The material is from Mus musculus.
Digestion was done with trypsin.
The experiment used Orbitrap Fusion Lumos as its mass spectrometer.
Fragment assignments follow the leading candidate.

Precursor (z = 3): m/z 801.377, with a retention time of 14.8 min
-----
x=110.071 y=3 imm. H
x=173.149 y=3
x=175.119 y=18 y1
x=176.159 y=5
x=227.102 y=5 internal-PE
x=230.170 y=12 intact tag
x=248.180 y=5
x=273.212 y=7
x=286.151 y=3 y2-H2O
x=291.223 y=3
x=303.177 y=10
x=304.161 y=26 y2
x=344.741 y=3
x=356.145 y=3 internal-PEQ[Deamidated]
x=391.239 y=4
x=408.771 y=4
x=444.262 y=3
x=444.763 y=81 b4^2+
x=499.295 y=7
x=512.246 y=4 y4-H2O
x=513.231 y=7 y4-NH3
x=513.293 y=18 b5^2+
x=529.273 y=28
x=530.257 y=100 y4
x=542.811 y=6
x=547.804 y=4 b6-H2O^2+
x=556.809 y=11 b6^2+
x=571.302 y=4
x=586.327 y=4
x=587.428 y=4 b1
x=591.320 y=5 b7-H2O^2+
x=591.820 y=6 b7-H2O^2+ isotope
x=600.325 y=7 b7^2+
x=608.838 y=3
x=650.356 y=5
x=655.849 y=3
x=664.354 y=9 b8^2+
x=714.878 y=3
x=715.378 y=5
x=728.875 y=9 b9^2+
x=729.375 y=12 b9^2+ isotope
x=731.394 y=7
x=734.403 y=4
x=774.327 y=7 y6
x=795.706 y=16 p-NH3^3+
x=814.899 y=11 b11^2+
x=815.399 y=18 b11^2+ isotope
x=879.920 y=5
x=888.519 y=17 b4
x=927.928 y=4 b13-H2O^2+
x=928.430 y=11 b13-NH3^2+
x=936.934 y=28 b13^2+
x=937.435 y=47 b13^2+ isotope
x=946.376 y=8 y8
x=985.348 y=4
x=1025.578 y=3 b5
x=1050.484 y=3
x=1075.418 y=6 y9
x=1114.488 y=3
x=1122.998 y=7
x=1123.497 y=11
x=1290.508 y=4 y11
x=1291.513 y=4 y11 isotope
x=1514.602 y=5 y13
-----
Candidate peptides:
1. [TMT6plex]-K[TMT6plex]EGDHSSQEGDEDPEQ[Deamidated]R | strong
Share of listed intensity explained: 77% | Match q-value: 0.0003 | From protein: Histidine-rich calcium-binding protein (Hrc, Q9WVE4) | Residues: 522-538 | Neutral mass: 2401.109 Da